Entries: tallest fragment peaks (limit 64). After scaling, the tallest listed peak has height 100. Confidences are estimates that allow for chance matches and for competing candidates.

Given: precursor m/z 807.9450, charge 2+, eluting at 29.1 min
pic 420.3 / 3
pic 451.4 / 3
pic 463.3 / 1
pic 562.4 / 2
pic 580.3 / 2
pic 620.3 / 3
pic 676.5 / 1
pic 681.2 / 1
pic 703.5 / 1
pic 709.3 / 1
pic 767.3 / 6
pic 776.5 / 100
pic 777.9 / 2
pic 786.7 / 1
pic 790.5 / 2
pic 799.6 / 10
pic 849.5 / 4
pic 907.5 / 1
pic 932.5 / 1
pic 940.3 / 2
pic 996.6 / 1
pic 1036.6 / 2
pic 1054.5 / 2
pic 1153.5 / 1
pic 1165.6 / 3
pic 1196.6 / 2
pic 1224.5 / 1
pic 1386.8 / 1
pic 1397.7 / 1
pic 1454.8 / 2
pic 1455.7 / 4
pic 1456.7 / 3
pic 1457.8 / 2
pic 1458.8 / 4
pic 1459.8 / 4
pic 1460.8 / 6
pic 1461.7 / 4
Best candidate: (+304.21)-SAVNTEEEK(+304.21) [strong, 90%]
Modifications: a TMTpro tag on the N-terminus and a TMTpro tag on K9
Monoisotopic mass: 1613.8758 Da
Precursor error: -0.2 ppm
Explained intensity: 4%
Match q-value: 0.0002
Neutral mass: 1613.875 Da
Stretches of unproven order: S1-E7
Fragment ions: y1 at 451.4; y2 at 580.3; y6-NH3 at 1036.6

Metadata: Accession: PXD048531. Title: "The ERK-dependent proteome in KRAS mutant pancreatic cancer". Species: Homo sapiens. Sample conditions: material: cultured cells; health: pancreatic ductal adenocarcinoma (KRAS mutant); extract: total peptides (global proteome); multiplexed conditions: SCH772984 1 uM vs vehicle (DMSO), 1 h and 24 h; fraction: 8. The digestion used trypsin. Fragmentation: CID; instrument: Orbitrap Fusion Lumos. Fragment tolerance: 0.5 m/z.